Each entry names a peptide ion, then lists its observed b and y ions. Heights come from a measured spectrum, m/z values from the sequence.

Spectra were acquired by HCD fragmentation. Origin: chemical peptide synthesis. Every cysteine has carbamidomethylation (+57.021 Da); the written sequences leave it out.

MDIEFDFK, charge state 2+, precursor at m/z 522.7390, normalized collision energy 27
147.113 12 y(1)
247.075 67 b(2)
294.181 40 y(2)
360.159 9 b(3)
399.705 4 y(6)++
489.201 6 b(4)
556.277 32 y(4)
685.319 57 y(5)
751.297 2 b(6)
798.403 77 y(6)
913.430 100 y(7)

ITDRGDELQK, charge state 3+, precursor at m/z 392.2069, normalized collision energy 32
147.113 57 y(1)
215.139 7 b(2)
275.171 10 y(2)
388.255 6 y(3)
394.183 7 b(7)++
423.227 15 y(7)++
480.741 36 y(8)++
517.298 10 y(4)
531.265 100 y(9)++
658.315 6 b(6)
689.346 6 y(6)
787.358 87 b(7)

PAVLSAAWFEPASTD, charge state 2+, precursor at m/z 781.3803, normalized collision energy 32
134.045 11 y(1)
169.097 43 b(2)
235.092 32 y(2)
268.166 42 b(3)
322.124 17 y(3)
381.250 23 b(4)
468.282 9 b(5)
490.214 100 y(5)
539.319 21 b(6)
610.356 39 b(7)
619.257 6 y(6)
796.435 20 b(8)
943.504 18 b(9)
1072.546 19 b(10)

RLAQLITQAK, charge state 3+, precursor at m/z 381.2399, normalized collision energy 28
147.113 25 y(1)
218.150 23 y(2)
224.132 2 y(4)++
235.148 6 b(4)++
270.192 11 b(2)
280.674 3 y(5)++
291.690 1 b(5)++
341.230 37 b(3)
346.208 8 y(3)
447.256 100 y(4)
469.288 93 b(4)
560.340 48 y(5)
582.372 65 b(5)
673.424 14 y(6)

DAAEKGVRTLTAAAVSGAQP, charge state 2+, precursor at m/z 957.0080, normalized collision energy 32
116.071 8 y(1)
187.071 18 b(2)
244.129 16 y(2)
258.108 22 b(3)
315.166 11 y(3)
372.188 2 y(4)
387.151 14 b(4)
459.220 4 y(5)
515.246 3 b(5)
521.288 1 b(10)++
558.288 3 y(6)
571.812 5 b(11)++
572.267 3 b(6)
607.330 13 b(12)++
621.844 4 y(13)++
642.849 50 b(13)++
671.336 6 b(7)
678.367 100 b(14)++
727.902 36 b(15)++
771.418 16 b(16)++
799.928 21 b(17)++
827.437 7 b(8)
835.447 21 b(18)++
863.976 2 y(18)++
899.476 30 b(19)++
899.495 30 y(19)++
928.485 2 b(9)
1041.569 10 b(10)
1142.616 7 b(11)
1213.654 11 b(12)
1242.680 2 y(13)
1284.691 20 b(13)
1355.728 29 b(14)
1398.770 5 y(15)
1454.796 29 b(15)
1526.865 2 y(16)
1541.828 8 b(16)
1598.850 7 b(17)
1669.887 21 b(18)

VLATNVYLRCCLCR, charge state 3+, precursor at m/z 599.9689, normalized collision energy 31
175.119 3 y(1)
213.160 16 b(2)
284.197 2 b(3)
335.150 1 y(2)
385.245 1 b(4)
448.234 1 y(3)
462.702 1 y(6)++
499.287 1 b(5)
519.244 2 y(7)++
598.356 1 b(6)
600.775 6 y(8)++
608.264 1 y(4)
650.310 4 y(9)++
707.331 10 y(10)++
757.855 23 y(11)++
768.295 1 y(5)
793.373 100 y(12)++
849.915 19 y(13)++

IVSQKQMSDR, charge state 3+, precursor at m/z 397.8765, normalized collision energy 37
175.119 83 y(1)
213.160 10 b(2)
290.146 9 y(2)
377.178 39 y(3)
382.690 11 y(6)++
508.218 86 y(4)
636.277 100 y(5)
764.372 78 y(6)
892.431 6 y(7)
979.463 8 y(8)

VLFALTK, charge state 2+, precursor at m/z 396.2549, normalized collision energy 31
147.113 15 y(1)
213.160 21 b(2)
248.160 44 y(2)
290.179 1 y(5)++
346.721 1 y(6)++
361.245 22 y(3)
431.265 1 b(4)
432.282 23 y(4)
579.350 100 y(5)
692.434 33 y(6)

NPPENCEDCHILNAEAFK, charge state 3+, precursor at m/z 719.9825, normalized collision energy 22
212.103 13 b(2)
601.803 12 y(10)++
627.219 2 b(10)++
659.316 1 y(11)++
679.341 2 y(6)
683.761 4 b(11)++
792.425 5 y(7)
803.853 4 y(13)++
860.875 12 y(14)++
905.509 2 y(8)
925.396 7 y(15)++
932.883 1 b(16)++
956.341 2 b(8)
973.922 100 y(16)++
1022.449 2 y(17)++